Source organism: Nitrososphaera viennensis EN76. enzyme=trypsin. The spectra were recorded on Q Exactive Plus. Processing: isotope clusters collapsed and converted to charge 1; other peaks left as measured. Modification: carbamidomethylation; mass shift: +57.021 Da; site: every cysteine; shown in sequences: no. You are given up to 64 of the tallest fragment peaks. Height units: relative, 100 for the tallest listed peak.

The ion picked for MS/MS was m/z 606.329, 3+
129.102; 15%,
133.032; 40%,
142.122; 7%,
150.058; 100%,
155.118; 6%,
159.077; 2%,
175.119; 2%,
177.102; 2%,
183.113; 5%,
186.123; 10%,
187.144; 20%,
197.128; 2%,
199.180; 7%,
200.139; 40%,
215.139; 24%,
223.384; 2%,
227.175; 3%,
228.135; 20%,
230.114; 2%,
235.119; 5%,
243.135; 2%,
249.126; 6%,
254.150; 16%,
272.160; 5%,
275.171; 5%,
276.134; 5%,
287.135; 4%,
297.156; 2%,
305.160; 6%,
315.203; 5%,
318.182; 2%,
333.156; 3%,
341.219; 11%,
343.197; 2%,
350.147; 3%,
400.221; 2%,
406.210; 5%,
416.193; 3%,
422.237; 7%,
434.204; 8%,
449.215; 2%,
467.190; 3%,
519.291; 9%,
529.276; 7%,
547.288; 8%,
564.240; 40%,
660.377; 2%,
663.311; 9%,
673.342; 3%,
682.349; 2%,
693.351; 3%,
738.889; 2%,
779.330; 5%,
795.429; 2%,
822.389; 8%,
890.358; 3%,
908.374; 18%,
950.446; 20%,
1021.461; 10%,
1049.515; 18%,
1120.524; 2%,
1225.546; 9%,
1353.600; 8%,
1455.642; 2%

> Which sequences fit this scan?
* NLLLEGKVQEFNAWR, 99%

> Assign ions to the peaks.
y1 +R 175.119; y5 693.351; y6 +E 822.389; y7 +Q 950.446; y8 +V 1049.515; y11^2 +EGK 682.349; y12^2 +L 738.889; y13^2 +L 795.429; b2 +NL 228.135; b3 +L 341.219; y11-18^2 673.342; a2 200.139; int. FNA 333.156

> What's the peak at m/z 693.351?
m/z 693.351, ion y5, the last 5 residues (FNAWR), charge 1+.

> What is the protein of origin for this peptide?
Pentapeptide repeat protein (NVIE_002630, A0A060HCK2), residues 37 to 51.

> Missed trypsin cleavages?
1 skipped, after K7.

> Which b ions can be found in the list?
b2 and b3.